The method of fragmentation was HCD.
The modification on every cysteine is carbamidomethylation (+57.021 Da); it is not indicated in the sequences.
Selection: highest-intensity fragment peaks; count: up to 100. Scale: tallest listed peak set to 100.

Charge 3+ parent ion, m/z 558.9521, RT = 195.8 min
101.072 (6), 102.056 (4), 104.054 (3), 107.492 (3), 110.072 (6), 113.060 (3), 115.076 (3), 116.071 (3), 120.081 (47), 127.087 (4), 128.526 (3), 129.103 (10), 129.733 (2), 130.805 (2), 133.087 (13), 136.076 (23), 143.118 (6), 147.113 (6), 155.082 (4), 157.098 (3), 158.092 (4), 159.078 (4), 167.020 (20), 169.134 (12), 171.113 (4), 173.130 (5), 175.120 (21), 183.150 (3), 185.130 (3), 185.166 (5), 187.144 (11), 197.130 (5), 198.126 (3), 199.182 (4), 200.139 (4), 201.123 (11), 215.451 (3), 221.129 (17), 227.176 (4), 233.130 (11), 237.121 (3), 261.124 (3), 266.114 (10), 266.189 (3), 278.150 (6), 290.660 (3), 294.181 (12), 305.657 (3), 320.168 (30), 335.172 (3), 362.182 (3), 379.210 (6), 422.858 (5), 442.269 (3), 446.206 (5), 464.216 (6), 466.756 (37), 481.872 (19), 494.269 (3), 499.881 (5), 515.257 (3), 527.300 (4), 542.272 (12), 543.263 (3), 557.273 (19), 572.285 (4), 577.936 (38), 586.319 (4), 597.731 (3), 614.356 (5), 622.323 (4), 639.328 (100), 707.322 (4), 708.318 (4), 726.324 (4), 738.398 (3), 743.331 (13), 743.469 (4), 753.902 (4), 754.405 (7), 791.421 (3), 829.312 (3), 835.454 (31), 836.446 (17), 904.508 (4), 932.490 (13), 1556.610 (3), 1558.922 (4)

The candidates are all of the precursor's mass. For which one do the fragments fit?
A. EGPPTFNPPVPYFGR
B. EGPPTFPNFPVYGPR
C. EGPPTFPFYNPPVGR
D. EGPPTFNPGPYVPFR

A, peptide EGPPTFNPPVPYFGR. Count the b and y ions that match: 9 for A, 2 for B, 1 for C and 5 for D.

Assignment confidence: secure, 99%
Assigned peaks: a1 at 102.06, immonium F at 120.08, int. GP-CO at 127.09, immonium Y at 136.08, int. GP at 155.08, y1-NH3 at 158.09, a2 at 159.08, int. PV-CO at 169.13, y1 at 175.12, int. PV at 197.13, int. PY-CO at 233.13, int. PY at 261.12, b3-H2O at 266.11, int. PPV at 294.18, y5++ at 320.17, y3-NH3 at 362.18, y3 at 379.21, b5-H2O at 464.22, y8++ at 466.76, y4 at 542.27, int. PPTFN at 557.27, y5 at 639.33, y6 at 738.40, b7 at 743.33, y7 at 835.45